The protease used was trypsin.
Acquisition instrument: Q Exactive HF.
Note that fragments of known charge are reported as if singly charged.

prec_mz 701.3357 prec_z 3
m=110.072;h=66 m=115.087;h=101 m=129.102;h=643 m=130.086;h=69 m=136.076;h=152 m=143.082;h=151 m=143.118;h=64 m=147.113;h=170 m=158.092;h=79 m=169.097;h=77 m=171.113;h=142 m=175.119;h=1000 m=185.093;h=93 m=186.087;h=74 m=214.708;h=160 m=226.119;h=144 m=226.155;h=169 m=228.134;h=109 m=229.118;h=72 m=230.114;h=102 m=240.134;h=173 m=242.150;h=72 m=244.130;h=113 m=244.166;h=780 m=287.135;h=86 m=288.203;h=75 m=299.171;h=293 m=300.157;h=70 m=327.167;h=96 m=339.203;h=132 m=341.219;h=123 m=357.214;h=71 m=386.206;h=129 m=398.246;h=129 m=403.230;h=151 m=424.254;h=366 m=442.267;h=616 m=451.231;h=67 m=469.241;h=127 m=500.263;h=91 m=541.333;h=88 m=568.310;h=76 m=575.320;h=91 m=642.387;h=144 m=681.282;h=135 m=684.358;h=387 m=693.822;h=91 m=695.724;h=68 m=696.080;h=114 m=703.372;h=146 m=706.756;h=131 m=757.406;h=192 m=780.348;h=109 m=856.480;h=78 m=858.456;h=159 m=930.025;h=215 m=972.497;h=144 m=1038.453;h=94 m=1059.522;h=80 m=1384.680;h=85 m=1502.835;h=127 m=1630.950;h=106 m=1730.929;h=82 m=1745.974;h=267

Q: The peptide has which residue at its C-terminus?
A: Lysine (K).

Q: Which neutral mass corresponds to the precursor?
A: Subtract 1.00728 from the m/z and multiply the result by 3: 2100.985 Da.

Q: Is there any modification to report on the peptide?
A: No modifications to list.

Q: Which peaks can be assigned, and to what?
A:
244.17	y2
129.10	y1-H2O
442.27	y4
424.25	y4-H2O
299.17	a4
757.41	y7
240.13	internal-PAA
147.11	y1
226.16	y2-H2O
858.46	y8
143.08	b2
642.39	y6
972.50	y9
339.20	internal-PAAV
469.24	b6
230.11	b3
115.09	a2
327.17	b4
541.33	y5
1059.52	y10
568.31	b7
242.15	internal-AAV
300.16	internal-AVE
130.09	y1-NH3
451.23	b6-H2O

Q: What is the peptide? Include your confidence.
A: AASPAAVEDGSSSNTDTVPTPK - 99%

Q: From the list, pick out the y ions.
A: y1, y2, y4, y5, y6, y7, y8, y9 and y10.

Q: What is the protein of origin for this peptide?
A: ACT domain-containing protein ACR (LOC100823896, I1I287), residues 55 to 76.